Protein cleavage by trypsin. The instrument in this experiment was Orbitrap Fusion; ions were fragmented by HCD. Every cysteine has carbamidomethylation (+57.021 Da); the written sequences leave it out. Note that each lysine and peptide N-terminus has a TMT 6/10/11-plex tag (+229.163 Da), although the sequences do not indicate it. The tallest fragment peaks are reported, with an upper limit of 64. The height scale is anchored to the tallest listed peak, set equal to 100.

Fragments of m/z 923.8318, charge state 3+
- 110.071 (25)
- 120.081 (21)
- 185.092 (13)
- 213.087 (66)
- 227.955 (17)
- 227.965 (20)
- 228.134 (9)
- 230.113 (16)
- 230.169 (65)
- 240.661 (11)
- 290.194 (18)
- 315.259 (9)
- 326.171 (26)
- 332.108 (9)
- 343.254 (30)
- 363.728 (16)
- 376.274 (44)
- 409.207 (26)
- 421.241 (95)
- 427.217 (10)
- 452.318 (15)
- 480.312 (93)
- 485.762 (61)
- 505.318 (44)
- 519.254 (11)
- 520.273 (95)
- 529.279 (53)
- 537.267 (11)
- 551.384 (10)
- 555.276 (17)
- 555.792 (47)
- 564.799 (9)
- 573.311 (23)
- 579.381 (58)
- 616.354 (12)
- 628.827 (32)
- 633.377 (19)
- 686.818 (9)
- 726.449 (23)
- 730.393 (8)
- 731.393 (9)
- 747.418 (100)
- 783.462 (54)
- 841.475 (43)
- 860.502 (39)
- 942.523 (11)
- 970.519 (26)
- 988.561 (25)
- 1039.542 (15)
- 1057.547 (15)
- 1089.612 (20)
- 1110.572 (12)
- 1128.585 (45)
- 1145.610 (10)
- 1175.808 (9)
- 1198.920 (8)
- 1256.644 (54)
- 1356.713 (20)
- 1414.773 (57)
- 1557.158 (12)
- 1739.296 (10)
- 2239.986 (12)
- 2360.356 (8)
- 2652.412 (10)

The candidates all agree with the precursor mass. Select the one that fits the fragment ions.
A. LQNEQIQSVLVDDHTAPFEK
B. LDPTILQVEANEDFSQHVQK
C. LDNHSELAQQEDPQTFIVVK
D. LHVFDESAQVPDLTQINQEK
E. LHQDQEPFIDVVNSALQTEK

The peptide is LHVFDESAQVPDLTQINQEK (D). b and y ions matched to peaks: 3 for A, 3 for B, 2 for C, 25 for D and 6 for E.

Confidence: 0.99
Marked peaks: 376.27 is y1 | 505.32 is y2 | 633.38 is y3 | 747.42 is y4 | 860.50 is y5 | 988.56 is y6 | 1089.61 is y7 | 1414.77 is y10 | 343.25 is b1 | 480.31 is b2 | 240.66 is b2 2+ | 579.38 is b3 | 290.19 is b3 2+ | 726.45 is b4 | 363.73 is b4 2+ | 841.48 is b5 | 421.24 is b5 2+ | 970.52 is b6 | 485.76 is b6 2+ | 1057.55 is b7 | 529.28 is b7 2+ | 1128.59 is b8 | 564.80 is b8 2+ | 1256.64 is b9 | 628.83 is b9 2+ | 616.35 is y3-NH3 | 730.39 is y4-NH3 | 1039.54 is b7-H2O | 520.27 is b7-H2O 2+ | 1110.57 is b8-H2O | 555.79 is b8-H2O 2+ | 315.26 is a1 | 452.32 is a2 | 551.38 is a3 | 942.52 is a6 | 185.09 is internal PD-CO | 213.09 is internal PD | 228.13 is internal QV | 230.11 is internal TQ | 326.17 is internal PDL | 332.11 is internal DES | 427.22 is internal PDLT | 555.28 is internal PDLTQ | 110.07 is Imm-H | 120.08 is Imm-F | 230.17 is whole tag